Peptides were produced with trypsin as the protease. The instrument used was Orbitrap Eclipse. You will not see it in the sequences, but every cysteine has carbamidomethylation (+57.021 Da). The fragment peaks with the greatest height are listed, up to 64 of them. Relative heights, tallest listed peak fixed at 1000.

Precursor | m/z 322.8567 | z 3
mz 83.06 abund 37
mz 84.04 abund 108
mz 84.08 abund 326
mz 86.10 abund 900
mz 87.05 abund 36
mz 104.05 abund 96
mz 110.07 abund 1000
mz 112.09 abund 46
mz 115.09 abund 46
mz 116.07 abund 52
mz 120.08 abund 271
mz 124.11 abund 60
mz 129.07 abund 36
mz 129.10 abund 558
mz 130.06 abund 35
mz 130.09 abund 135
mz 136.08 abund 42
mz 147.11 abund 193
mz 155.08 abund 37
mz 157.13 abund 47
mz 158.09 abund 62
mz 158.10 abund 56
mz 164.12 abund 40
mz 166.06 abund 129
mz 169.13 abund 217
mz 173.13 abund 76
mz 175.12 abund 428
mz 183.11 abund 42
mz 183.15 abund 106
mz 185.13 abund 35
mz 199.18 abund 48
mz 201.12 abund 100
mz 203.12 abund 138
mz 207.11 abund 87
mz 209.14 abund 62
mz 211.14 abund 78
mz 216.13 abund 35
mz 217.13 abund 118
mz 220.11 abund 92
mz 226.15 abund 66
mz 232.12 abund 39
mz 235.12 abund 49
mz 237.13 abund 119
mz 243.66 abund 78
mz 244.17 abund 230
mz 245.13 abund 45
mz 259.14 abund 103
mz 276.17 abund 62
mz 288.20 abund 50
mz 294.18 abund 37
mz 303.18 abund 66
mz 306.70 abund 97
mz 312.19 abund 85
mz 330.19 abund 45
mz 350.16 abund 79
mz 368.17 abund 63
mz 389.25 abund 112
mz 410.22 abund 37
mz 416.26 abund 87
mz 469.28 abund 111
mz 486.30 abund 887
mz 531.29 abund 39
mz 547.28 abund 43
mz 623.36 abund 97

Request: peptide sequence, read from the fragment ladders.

From precursor m/z 322.8567 and charge 3+, the neutral mass comes to 965.548 Da.

y-ion series, C-terminus onward, starting at 19.018 (water plus a proton):
y1 175.12: +156.10 = R
y2 276.17: +101.05 = T
y3 389.25: +113.08 = L/I
y4 486.30: +97.05 = P
y5 623.36: +137.06 = H
Between the last y ion and the whole peptide (MH+): 343.20 = a gap, left open

Result: [343.20]HPLTR, incomplete where a mass is shown. L stands for leucine or isoleucine, which have the same mass.

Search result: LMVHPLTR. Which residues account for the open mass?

- LMV: calculated 343.193, observed 343.20
Calculated mass 965.548 Da; observed 965.548 Da.

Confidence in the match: firm
Peaks accounted for: 175.12 -> y1+, 276.17 -> y2+, 389.25 -> y3+, 486.30 -> y4+, 243.66 -> y4++, 623.36 -> y5+, 312.19 -> y5++, 245.13 -> b2+, 158.09 -> y1-NH3+, 259.14 -> y2-NH3+, 469.28 -> y4-NH3+, 303.18 -> y5-H2O++, 217.13 -> a2+, 183.15 -> PL-CO internal, 209.14 -> VH-CO internal, 211.14 -> PL internal, 235.12 -> HP internal, 237.13 -> VH internal, 368.17 -> MVH internal, 86.10 -> immonium L/I, 104.05 -> immonium M, 110.07 -> immonium H, 112.09 -> immonium R-NH3